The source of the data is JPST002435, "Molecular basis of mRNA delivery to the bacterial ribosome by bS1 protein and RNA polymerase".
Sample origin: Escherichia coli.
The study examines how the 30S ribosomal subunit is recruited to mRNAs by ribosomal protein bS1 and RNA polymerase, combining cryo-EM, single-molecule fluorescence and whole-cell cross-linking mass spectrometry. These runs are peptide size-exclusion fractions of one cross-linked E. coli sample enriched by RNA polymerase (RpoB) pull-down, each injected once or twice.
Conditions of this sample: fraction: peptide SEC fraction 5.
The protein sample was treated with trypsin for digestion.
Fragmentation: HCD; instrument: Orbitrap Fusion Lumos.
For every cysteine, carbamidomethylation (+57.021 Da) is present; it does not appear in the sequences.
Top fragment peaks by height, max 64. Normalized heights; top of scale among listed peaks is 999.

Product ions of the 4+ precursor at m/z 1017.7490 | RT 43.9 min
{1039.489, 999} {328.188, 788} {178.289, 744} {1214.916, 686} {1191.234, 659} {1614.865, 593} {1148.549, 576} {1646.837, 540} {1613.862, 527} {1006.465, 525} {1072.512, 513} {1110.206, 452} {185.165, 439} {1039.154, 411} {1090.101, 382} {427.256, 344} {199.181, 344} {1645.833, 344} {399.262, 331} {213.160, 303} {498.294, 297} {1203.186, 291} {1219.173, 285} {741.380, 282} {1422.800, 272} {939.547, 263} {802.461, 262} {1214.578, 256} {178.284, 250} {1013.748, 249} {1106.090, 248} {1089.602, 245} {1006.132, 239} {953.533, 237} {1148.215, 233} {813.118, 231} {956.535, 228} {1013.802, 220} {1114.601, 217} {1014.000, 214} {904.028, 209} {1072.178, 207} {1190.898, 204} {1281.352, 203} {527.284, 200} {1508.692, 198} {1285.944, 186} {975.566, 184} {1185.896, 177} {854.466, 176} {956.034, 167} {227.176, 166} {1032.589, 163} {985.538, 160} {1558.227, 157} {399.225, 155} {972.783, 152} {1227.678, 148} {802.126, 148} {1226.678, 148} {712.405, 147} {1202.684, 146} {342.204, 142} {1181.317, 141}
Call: LVDVAQDLVVTEDDCGTHEGIM(ox)MTPVIEGGDVKE(me)PLR [very low, 15%]; else LVDVAQDLVVTEDDCGTHEGIM(ox)MTPVIE(me)GGDVKEPLR [very low, 15%]; else LVDVAQDLVVTEDDCGTHEGIM(ox)MTPVIEGGD(me)VKEPLR [very low, 5%]; else other [medium, 65%]
Fragment ions, assuming the first: a2 at 185.17; b2 at 213.16; b3 at 328.19; internal VIE at 342.20; internal VIEG at 399.23; a4 at 399.26; b4 at 427.26; b5 at 498.29; b7 at 741.38; b8 at 854.47; b9 at 953.53; y27^3+ at 1006.13; y27^3+ 13C at 1006.47; y28^3+ at 1039.15; y28^3+ 13C at 1039.49; y29^3+ at 1072.18; y29^3+ 13C at 1072.51; y31^3+ at 1148.22; y31^3+ 13C at 1148.55; y32^3+ at 1190.90; y32^3+ 13C at 1191.23; y33^3+ at 1214.58; y33^3+ 13C at 1214.92; y11 at 1226.68; y11 13C at 1227.68; y35^3+ at 1285.94; y13 at 1422.80; y27^2+ at 1508.69; y28^2+ at 1558.23